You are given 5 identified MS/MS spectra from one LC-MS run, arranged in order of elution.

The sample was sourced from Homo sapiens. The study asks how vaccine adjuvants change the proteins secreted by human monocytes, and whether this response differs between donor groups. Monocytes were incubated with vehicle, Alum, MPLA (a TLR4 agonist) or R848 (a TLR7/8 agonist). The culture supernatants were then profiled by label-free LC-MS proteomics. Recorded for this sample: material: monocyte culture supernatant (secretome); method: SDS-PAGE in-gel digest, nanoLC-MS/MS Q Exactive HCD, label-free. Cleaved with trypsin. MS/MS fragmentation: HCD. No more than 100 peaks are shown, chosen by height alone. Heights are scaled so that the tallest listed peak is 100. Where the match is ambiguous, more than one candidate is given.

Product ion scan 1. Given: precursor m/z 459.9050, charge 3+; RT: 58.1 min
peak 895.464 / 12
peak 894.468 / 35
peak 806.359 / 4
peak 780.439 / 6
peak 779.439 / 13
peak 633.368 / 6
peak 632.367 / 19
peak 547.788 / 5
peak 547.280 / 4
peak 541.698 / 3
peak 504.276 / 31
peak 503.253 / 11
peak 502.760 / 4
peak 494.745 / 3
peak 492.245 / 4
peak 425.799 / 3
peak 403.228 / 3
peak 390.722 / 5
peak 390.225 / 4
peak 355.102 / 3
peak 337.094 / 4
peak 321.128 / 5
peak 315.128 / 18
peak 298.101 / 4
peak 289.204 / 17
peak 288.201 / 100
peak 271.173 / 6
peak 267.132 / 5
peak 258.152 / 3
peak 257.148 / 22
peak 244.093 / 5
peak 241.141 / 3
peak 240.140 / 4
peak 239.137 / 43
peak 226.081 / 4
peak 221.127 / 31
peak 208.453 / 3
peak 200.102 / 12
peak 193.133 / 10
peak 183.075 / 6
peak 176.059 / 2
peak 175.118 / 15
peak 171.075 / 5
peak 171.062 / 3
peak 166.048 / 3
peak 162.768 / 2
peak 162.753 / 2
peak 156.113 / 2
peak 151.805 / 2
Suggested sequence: [+42.0106]-EIAQDFKTDLR (99%)
Cleavages seen: 8 of 10
Measured neutral mass: 1376.693 Da
Matched peaks:
288.201	y2
894.468	y7
504.276	y4
257.148	a2
632.367	y5
315.128	int(AQD)
289.204	y2+i
175.118	y1
779.439	y6
200.102	int(AQ)
895.464	y7+i
503.253	y8-NH3²⁺
780.439	y6+i
633.368	y5+i
271.173	y2-NH3
267.132	b2-H2O
244.093	int(QD)
547.280	y9²⁺
390.225	y6²⁺
492.245	int(DFKT)
502.760	y8-H2O²⁺
258.152	a2+i
403.228	y3

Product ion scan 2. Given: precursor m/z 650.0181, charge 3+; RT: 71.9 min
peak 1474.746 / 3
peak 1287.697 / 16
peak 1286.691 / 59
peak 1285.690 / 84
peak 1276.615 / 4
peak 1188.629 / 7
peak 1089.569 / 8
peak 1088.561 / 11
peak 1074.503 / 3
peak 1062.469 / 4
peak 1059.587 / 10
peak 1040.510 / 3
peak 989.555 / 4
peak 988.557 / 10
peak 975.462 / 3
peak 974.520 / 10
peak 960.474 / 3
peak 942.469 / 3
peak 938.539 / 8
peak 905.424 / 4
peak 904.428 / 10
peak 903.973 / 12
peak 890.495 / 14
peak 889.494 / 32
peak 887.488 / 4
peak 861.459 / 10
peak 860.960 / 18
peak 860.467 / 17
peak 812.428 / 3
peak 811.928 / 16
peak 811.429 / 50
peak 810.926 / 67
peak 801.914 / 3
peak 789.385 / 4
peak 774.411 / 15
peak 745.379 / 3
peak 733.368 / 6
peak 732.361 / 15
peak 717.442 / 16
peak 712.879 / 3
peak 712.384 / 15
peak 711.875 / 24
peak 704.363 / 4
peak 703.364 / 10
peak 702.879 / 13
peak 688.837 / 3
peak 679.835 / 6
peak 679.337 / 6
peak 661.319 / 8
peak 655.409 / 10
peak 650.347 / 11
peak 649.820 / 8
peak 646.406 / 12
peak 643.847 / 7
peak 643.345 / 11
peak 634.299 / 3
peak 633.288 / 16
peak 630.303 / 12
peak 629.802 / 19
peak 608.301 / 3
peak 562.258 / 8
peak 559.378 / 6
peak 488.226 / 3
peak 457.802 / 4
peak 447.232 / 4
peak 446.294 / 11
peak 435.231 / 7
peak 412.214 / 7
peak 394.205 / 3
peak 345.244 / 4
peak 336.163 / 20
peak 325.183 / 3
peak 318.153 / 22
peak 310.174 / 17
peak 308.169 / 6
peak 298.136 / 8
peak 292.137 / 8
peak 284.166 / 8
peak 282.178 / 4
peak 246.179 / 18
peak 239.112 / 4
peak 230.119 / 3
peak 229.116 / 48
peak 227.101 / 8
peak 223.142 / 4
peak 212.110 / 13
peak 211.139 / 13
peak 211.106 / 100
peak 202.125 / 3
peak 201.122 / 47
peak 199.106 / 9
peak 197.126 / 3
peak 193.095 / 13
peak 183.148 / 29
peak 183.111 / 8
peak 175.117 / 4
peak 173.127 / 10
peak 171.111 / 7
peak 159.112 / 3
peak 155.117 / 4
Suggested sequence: [+42.0106]-VSVPTHPEAVGDASLTVVK (99%)
Cleavages seen: 15 of 18
Measured neutral mass: 1947.032 Da
Matched peaks:
211.106	b2-H2O
1285.690	y13
810.926	y16²⁺
1286.691	y13+i
811.429	y16²⁺+i
229.116	b2
201.122	a2
889.494	y9
711.875	y14²⁺
318.153	int(PTH-H2O)
336.163	int(PTH)
246.179	y2
860.960	y17²⁺+i
310.174	b3-H2O
860.467	y17²⁺
1287.697	y13+2i
633.288	int(PTHPEA)
717.442	y7
811.928	y16²⁺+2i
890.495	y9+i
212.110	b2-H2O+i
702.879	y14-H2O²⁺
646.406	y6
903.973	y18²⁺
446.294	y4
643.345	y13²⁺
988.557	y10
173.127	y3²⁺
861.459	y17²⁺+2i
703.364	y14-NH3²⁺
1059.587	y11
199.106	int(PT)
227.101	int(PE)
298.136	int(PEA)
562.258	int(PTHPE)
171.111	int(AV)
435.231	int(VPTH)
1188.629	y12
643.847	y13²⁺+i
559.378	y5
989.555	y10+i
345.244	y3
239.112	int(TH)
197.126	int(VP)
230.119	b2+i
960.474	b9
942.469	b9-H2O
202.125	a2+i
801.914	y16-H2O²⁺
812.428	y16²⁺+3i

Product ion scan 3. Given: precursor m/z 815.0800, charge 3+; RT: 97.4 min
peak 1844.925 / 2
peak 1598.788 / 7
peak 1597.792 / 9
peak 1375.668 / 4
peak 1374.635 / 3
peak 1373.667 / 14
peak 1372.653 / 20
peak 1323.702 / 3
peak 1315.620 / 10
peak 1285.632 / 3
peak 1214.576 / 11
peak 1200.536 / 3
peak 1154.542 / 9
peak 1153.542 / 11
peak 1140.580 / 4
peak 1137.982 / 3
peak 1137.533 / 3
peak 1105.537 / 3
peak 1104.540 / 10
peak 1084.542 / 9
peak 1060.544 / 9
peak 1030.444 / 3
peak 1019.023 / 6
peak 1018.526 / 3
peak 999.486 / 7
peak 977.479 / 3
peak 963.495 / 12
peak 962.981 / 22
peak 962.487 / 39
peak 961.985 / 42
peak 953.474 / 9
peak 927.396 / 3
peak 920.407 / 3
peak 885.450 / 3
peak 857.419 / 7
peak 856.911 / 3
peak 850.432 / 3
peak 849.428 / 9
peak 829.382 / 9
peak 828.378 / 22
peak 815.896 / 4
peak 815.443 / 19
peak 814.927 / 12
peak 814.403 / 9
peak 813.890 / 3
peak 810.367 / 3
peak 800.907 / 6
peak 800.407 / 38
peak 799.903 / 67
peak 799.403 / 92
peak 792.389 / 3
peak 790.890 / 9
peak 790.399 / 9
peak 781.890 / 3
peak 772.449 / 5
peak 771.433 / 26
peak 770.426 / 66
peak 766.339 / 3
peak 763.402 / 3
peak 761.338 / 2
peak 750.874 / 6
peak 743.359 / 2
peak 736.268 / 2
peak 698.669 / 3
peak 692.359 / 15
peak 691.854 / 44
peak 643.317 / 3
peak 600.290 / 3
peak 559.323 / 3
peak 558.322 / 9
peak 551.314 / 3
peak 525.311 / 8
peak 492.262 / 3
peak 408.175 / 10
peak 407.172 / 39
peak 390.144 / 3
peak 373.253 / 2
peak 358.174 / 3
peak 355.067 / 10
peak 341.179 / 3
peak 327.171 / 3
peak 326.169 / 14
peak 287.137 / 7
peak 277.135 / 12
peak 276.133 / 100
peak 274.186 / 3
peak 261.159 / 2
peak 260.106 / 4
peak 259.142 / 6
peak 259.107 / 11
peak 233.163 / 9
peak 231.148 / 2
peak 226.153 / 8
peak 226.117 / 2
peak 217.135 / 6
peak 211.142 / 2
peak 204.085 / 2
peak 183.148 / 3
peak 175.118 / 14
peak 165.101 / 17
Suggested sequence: FQMIPLDPKGTSQNDPNWVVR as its M+1 isotope (90%)
Cleavages seen: 15 of 20
Measured neutral mass: 2442.218 Da (M+1 peak)
Matched peaks:
276.133	b2
799.403	y14²⁺
799.903	y14²⁺+i
770.426	y6
961.985	y17²⁺
407.172	b3
962.487	y17²⁺+i
800.407	y14²⁺+2i
771.433	y6+i
828.378	b15-NH3²⁺
962.981	y17²⁺+2i
1372.653	y12
175.118	y1
326.169	int(PLD)
1373.667	y12+i
277.135	b2+i
259.107	b2-NH3
1214.576	y10
1315.620	y11
408.175	b3+i
790.399	y14-H2O²⁺
790.890	y14-NH3²⁺
1597.792	y14
953.474	y17-NH3²⁺
226.153	int(PK)
1598.788	y14+i
857.419	y15²⁺+i
999.486	y8
800.907	y14²⁺+3i
750.874	y13²⁺
1019.023	y18²⁺+i
260.106	int(QM)
1018.526	y18²⁺
551.314	int(PLDPK)
327.171	int(PLD)+i
856.911	y15²⁺
274.186	y2
885.450	y7
390.144	b3-NH3
183.148	int(IP-CO)
341.179	int(DPK)
211.142	int(IP)
373.253	y3

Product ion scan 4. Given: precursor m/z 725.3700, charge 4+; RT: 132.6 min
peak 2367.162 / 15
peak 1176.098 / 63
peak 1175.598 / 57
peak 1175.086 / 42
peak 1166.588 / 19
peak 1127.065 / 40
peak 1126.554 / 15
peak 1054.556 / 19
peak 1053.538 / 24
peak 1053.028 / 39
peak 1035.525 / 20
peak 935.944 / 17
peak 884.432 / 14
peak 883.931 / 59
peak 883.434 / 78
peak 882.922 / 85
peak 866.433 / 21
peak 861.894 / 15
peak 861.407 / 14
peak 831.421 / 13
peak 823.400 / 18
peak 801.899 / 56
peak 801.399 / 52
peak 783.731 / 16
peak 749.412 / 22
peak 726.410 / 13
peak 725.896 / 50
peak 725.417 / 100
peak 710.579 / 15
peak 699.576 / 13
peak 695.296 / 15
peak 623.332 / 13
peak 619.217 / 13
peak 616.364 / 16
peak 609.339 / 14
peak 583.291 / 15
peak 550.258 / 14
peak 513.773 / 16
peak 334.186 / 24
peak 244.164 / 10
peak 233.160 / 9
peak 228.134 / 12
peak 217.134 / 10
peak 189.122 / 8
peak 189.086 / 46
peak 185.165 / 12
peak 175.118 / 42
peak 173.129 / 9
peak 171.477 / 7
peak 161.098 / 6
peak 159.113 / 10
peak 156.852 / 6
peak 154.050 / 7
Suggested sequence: SEPVHPFGLAVYGEHIFWTDWVRR (90%)
Cleavages seen: 9 of 23
Measured neutral mass: 2897.451 Da
Matched peaks:
882.922	y13²⁺
1176.098	y19²⁺+2i
1175.598	y19²⁺+i
801.899	y12²⁺+i
801.399	y12²⁺
189.086	a2
1175.086	y19²⁺
175.118	y1
1053.028	y17²⁺
1053.538	y17²⁺+i
334.186	int(PVH)
1035.525	b10
1166.588	y19-NH3²⁺
783.731	y19³⁺
616.364	y4
583.291	y8²⁺
1126.554	y18²⁺
550.258	b5

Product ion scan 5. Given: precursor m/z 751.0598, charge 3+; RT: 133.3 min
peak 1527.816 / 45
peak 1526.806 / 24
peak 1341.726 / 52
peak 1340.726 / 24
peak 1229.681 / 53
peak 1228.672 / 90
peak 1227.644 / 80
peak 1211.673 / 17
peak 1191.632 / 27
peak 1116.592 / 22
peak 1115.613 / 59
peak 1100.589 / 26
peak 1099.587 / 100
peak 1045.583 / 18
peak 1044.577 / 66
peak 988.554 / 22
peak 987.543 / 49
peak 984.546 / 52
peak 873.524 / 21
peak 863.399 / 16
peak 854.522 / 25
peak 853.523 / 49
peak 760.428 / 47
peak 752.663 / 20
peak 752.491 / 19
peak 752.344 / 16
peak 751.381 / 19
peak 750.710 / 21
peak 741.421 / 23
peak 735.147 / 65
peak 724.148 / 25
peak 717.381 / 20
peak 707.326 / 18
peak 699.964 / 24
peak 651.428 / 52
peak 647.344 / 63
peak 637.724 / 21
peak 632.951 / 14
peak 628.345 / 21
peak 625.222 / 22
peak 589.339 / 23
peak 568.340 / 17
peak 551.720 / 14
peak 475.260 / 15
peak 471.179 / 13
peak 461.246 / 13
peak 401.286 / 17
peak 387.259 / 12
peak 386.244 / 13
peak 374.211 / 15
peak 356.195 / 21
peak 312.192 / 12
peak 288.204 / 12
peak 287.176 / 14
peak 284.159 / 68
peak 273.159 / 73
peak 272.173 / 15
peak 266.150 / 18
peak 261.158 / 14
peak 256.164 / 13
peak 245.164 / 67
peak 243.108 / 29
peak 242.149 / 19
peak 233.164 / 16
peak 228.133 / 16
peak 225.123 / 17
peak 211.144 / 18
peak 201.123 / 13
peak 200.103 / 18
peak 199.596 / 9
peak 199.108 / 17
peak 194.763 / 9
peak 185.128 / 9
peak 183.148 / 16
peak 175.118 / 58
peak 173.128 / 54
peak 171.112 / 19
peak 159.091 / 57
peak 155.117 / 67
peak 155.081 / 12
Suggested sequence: [+42.0106]-LQAQNQWLQDMTTHLILR (99%)
Cleavages seen: 10 of 17
Measured neutral mass: 2250.158 Da
Matched peaks:
1099.587	y9
1227.644	y10
284.159	b2
175.118	y1
159.091	immonium W
651.428	y5
853.523	y7
1527.816	y12+i
1100.589	y9+i
854.522	y7+i
1526.806	y12
1340.726	y11
266.150	b2-H2O
401.286	y3
256.164	a2
288.204	y2